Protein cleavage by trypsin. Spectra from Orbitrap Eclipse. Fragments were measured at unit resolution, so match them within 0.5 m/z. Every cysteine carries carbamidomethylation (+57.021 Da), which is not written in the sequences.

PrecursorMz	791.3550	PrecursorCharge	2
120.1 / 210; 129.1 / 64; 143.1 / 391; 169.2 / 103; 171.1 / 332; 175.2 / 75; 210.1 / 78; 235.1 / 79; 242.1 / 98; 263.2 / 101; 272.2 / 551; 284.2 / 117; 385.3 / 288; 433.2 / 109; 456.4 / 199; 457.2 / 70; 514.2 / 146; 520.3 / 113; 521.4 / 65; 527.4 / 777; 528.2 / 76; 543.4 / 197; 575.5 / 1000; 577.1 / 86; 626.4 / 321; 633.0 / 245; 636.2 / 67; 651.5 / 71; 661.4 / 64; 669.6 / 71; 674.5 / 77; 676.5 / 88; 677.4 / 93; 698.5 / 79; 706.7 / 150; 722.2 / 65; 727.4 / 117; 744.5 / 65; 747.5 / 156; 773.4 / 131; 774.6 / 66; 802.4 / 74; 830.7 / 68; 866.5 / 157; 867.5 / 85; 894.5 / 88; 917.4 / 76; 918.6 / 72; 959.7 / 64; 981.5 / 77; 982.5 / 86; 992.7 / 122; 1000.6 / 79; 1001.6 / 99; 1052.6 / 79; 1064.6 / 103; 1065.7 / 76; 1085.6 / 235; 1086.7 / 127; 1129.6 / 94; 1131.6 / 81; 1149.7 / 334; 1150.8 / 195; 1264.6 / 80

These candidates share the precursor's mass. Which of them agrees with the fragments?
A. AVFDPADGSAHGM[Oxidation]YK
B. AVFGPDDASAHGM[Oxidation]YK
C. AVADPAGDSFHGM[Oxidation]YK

It's A: AVFDPADGSAHGM[Oxidation]YK. Compare the matched b and y ions: 15 for A, 9 for B and 7 for C.

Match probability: 99%
Explained peaks: 514.2 (y4), 651.5 (y5), 722.2 (y6), 866.5 (y8), 981.5 (y9), 1052.6 (y10), 1149.7 (y11), 575.5 (y11^2), 1264.6 (y12), 633.0 (y12^2), 706.7 (y13^2), 171.1 (b2), 433.2 (b4), 773.4 (b8), 129.1 (y1-H2O), 1131.6 (y11-H2O), 698.5 (b7-H2O), 143.1 (a2), 120.1 (imm. F), 774.6 (b8 iso1), 867.5 (y8 iso1), 1150.8 (y11 iso1)